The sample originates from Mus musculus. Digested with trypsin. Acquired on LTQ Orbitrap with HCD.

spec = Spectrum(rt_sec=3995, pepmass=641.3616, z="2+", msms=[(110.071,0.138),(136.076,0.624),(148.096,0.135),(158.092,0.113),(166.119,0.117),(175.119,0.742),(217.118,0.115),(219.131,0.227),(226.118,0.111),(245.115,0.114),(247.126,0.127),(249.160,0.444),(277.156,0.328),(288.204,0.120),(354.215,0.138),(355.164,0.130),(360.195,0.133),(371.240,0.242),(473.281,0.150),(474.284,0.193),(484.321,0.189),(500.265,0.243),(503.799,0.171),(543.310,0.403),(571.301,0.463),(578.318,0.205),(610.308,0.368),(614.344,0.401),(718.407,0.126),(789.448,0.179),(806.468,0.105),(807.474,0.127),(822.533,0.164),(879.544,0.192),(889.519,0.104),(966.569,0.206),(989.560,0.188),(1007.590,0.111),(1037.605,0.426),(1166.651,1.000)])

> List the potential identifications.
[Dimethyl]-SEASGPQLLPVR 90%

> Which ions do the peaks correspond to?
175.12 is y1, 371.24 is y3, 484.32 is y4, 822.53 is y7, 879.54 is y8, 966.57 is y9, 1037.61 is y10, 1166.65 is y11, 245.12 is b2, 158.09 is y1-NH3, 354.22 is y3-NH3, 217.12 is a2